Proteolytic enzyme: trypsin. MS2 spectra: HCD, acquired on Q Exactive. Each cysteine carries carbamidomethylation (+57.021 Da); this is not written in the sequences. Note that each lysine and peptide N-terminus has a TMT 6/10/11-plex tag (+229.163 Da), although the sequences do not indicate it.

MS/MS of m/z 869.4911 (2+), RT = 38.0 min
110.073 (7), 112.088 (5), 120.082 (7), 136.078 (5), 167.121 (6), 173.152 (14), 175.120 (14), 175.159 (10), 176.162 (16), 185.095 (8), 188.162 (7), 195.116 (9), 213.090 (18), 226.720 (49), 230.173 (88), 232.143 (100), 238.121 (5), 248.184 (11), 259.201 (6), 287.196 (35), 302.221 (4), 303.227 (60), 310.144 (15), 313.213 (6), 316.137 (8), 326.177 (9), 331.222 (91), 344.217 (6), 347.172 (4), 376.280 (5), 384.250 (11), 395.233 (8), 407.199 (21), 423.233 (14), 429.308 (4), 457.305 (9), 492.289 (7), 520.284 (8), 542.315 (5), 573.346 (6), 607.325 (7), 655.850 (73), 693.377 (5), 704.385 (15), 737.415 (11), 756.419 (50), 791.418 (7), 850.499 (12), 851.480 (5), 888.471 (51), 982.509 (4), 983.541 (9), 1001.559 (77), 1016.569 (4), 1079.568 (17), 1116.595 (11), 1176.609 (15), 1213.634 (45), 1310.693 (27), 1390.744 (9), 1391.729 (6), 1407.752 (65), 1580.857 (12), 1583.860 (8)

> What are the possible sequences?
TPPPDLPSMLLDGR
Certainty: 99%
Also possible: none in contention

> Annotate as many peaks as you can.
112.09 = imm. R-NH3; 167.12 = internal-PP-CO; 175.12 = y1; 185.10 = internal-PS; 195.12 = internal-PP; 213.09 = internal-PD; 230.17 = intact tag; 232.14 = y2; 303.23 = a1; 310.14 = internal-PPD; 316.14 = internal-PSM; 326.18 = internal-PDL; 331.22 = b1; 347.17 = y3; 407.20 = internal-PPPD; 423.23 = internal-PPDL; 520.28 = internal-PPPDL; 542.32 = internal-PSMLL; 573.35 = y5; 607.33 = y11++; 655.85 = y12++; 704.39 = y6; 737.42 = b5; 791.42 = y7; 850.50 = b6; 888.47 = y8; 983.54 = y9-H2O; 1001.56 = y9; 1016.57 = b8-H2O; 1116.60 = y10; 1213.63 = y11; 1310.69 = y12; 1407.75 = y13

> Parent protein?
ATP-dependent Clp protease proteolytic subunit-related protein 3, chloroplastic (CLPR3, Q8L770), residues 117 to 130 (not unique: other genes encoding it, 3).